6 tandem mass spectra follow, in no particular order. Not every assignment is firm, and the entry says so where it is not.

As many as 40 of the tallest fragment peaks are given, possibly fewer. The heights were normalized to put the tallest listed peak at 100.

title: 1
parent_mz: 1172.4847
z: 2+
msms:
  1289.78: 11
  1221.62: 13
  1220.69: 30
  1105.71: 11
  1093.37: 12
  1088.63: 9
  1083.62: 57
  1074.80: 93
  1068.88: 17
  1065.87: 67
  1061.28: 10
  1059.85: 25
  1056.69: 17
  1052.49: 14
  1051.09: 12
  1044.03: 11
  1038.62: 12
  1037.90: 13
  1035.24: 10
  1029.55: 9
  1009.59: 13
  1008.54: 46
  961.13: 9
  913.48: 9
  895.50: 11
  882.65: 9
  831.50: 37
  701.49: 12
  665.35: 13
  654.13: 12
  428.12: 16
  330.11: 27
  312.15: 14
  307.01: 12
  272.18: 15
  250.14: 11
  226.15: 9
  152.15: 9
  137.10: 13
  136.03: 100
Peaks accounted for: none made
Proposed peptide: unidentified

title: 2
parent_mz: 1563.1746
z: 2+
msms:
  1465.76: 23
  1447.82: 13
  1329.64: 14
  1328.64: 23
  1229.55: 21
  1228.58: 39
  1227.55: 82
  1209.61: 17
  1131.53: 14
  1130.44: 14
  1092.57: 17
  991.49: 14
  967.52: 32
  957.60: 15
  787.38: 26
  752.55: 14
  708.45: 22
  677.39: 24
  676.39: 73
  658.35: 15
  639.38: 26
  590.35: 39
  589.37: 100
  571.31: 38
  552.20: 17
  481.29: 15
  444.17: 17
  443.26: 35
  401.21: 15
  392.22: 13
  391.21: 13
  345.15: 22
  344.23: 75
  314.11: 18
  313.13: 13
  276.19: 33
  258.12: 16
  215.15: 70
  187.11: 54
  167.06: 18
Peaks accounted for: none made
Proposed peptide: none found

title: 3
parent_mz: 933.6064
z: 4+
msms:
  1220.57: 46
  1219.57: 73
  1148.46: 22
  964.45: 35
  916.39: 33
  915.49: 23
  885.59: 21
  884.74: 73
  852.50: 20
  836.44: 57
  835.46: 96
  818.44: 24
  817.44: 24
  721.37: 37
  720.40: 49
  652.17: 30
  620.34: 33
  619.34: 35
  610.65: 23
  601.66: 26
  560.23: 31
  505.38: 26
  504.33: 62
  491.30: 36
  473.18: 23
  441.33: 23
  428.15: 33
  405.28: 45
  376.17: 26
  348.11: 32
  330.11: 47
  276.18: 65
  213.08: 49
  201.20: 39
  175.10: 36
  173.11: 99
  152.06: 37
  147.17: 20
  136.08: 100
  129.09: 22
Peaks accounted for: none made
Proposed peptide: none found

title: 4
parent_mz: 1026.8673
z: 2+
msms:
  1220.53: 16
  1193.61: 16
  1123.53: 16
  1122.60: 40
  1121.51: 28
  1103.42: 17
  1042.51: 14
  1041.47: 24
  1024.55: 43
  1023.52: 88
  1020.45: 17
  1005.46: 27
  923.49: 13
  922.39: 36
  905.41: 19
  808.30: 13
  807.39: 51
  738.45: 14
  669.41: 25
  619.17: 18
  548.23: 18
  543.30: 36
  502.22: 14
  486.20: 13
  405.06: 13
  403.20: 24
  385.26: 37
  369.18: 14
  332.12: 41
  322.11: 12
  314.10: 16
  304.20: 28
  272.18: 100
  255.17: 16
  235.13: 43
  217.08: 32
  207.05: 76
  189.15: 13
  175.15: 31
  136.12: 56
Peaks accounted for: 175.15 y1 +R, 272.18 y2 +P, 385.26 y3 +L, 486.20 y4 +T, 543.30 y5 +G, 235.13 b2 +SF, 322.11 b3 +S, 255.17 y2-NH3, 669.41 y7-H3PO4, 502.22 y9-H2O++, 217.08 b2-H2O, 304.20 b3-H2O, 548.23 b5-H2O, 619.17 b6-H2O, 207.05 a2
Proposed peptide: SFSEDAVT(+79.97)DSS(+79.97)GS(+79.97)GTLPR
P(correct): 35%
Alternative assignments: SFSEDAVT(+79.97)DS(+79.97)SGS(+79.97)GTLPR (prob. 35%); SFSEDAVT(+79.97)DS(+79.97)S(+79.97)GSGTLPR (prob. 15%); SFSEDAVTDS(+79.97)S(+79.97)GS(+79.97)GTLPR (prob. 10%)

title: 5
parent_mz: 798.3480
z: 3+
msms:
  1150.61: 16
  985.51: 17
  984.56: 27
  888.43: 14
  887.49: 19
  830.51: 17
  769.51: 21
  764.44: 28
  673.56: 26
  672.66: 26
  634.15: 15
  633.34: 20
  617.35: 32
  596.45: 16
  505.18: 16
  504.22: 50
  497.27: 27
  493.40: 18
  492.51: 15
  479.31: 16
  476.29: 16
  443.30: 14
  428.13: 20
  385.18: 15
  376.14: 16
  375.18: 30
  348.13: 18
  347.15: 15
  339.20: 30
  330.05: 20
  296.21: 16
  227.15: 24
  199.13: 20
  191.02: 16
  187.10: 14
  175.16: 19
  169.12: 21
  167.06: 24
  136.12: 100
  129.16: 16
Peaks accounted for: none made
Proposed peptide: no confident match

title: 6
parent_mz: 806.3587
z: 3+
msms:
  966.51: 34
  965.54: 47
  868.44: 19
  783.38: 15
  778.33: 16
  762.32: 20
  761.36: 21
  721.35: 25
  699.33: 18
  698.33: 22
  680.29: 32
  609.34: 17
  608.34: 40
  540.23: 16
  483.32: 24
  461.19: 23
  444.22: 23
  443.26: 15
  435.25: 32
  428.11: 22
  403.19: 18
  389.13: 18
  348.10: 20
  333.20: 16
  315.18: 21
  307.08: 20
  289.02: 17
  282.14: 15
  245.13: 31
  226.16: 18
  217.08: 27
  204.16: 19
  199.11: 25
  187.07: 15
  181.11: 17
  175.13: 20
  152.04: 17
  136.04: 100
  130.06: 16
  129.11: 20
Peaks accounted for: 204.16 y2 +GK, 333.20 y3 +E, 461.19 y4 +Q, 608.34 y5 +F, 721.35 y6 +L, 868.44 y7 +F, 965.54 y8 +P, 483.32 y8++, 199.11 b2 +TP, 129.11 y1-H2O, 187.07 y2-NH3, 315.18 y3-H2O, 443.26 y4-H2O, 444.22 y4-NH3, 181.11 b2-H2O, 282.14 b3-H2O, 698.33 b7-H3PO4, 778.33 b7-H2O, 540.23 b5-H2O or y9++, 609.34 y5 isotope, 966.51 y8 isotope
Proposed peptide: TPTEEGT(+79.97)PTSEQNPFLFQEGK
P(correct): 40%
Alternative assignments: T(+79.97)PTEEGTPTSEQNPFLFQEGK (prob. 20%); TPT(+79.97)EEGTPTSEQNPFLFQEGK (prob. 15%); TPTEEGTPTS(+79.97)EQNPFLFQEGK (prob. 15%)

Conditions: The specimen is from Mus musculus. Note that the instrument was Orbitrap Fusion Lumos. Fragment m/z values are accurate only to about 0.5.